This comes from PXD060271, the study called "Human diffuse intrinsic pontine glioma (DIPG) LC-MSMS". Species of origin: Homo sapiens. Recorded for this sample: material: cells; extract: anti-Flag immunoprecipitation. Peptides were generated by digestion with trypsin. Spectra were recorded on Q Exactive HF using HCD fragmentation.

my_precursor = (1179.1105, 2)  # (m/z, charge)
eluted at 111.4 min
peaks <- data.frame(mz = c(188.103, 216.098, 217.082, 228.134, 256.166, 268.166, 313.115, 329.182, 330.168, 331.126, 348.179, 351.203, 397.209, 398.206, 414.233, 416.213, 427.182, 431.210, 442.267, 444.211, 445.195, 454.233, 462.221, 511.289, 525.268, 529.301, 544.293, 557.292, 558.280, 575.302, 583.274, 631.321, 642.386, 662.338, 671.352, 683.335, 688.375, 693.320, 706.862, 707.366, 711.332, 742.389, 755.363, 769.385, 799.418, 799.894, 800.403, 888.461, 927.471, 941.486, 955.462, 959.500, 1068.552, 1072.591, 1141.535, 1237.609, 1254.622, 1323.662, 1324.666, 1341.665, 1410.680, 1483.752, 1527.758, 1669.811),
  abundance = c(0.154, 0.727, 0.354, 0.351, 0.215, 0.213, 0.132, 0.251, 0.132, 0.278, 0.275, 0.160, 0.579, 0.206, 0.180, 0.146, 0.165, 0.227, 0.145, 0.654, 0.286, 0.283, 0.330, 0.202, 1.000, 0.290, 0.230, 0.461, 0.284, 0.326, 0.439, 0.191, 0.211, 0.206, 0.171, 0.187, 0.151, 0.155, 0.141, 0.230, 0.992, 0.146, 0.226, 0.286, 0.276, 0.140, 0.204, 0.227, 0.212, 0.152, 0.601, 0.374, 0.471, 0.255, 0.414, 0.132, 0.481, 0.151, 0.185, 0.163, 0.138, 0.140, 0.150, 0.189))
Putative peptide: GEPGLEQPFWISSVAALLNTDL - very high, 99%
PTMs: none
Elemental formula: C108H165N25O34
Monoisotopic mass: 2356.1951 Da
Precursor error: +4.8 ppm
Bond coverage: 12 of 21
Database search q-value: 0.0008
Protein: U3 small nucleolar RNA-interacting protein 2 (RRP9, O43818)
Protein positions: 369-390
What each peak is: 188.103: internal NT-CO, 216.098: internal NT, 217.082: internal TD, 228.134: internal LN, 256.166: internal AAL, 268.166: internal PGL, 313.115: internal NTD-H2O, 329.182: internal LNT, 330.168: y3-H2O, 331.126: internal NTD, 348.179: y3, 397.209: internal EPGL, 431.210: internal PFW, 442.267: internal LLNT, 444.211: y4-H2O, 445.195: y4-NH3, 454.233: b5, 462.221: y4, 525.268: internal PGLEQ, 544.293: internal PFWI, 557.292: y5-H2O, 558.280: y5-NH3, 575.302: y5, 583.274: b6, 671.352: y6-NH3, 683.335: a7, 693.320: b7-H2O, 711.332: b7, 742.389: y7-NH3, 955.462: b9, 1141.535: b10, 1237.609: b11-NH3, 1254.622: b11, 1323.662: b12-H2O, 1324.666: b12-H2O iso1, 1341.665: b12, 1410.680: b13-H2O, 1527.758: b14, 1669.811: b16